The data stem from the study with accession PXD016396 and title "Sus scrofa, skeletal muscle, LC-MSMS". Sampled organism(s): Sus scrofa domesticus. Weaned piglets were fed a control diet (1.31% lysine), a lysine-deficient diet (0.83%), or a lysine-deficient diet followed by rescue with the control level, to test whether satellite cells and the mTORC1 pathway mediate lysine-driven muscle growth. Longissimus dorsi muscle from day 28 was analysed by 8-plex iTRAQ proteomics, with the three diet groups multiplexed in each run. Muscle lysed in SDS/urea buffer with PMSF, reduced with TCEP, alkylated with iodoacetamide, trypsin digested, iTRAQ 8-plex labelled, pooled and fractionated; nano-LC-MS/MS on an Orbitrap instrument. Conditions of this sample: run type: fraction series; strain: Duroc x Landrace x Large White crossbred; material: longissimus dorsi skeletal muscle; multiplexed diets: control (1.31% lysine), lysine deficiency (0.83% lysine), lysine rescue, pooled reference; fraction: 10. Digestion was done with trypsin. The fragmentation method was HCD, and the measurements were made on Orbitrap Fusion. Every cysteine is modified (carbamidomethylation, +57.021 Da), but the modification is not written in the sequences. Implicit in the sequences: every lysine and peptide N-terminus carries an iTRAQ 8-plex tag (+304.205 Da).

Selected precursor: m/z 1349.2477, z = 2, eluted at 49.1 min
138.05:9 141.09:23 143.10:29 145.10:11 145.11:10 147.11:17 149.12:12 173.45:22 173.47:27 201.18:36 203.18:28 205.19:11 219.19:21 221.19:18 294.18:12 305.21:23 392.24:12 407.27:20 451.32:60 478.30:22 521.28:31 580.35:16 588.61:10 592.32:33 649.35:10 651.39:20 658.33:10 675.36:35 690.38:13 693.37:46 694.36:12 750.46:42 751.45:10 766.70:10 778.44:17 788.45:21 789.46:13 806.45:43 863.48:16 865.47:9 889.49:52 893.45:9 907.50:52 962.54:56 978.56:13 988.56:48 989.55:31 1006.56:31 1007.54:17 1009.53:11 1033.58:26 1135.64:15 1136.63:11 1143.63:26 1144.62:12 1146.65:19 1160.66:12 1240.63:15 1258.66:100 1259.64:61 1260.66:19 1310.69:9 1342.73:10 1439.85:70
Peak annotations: 451.32 [y1], 580.35 [y2], 651.39 [y3], 750.46 [y4], 865.47 [y5], 962.54 [y6], 1033.58 [y7], 1146.65 [y8], 1439.85 [y11], 392.24 [b1], 521.28 [b2], 592.32 [b3], 693.37 [b4], 806.45 [b5], 907.50 [b6], 1006.56 [b7], 1143.63 [b8], 1258.66 [b9], 1144.62 [y19-H2O²⁺], 675.36 [b4-H2O], 788.45 [b5-H2O], 889.49 [b6-H2O], 988.56 [b7-H2O], 1240.63 [b9-H2O], 407.27 [internal PPVI], 305.21 [intact tag]
Top hit: SEATLTVHDPPVIAPDVAEK (99%)
Mods: only the fixed ones; Explained intensity: 59%; Precursor neutral mass: 2696.481 Da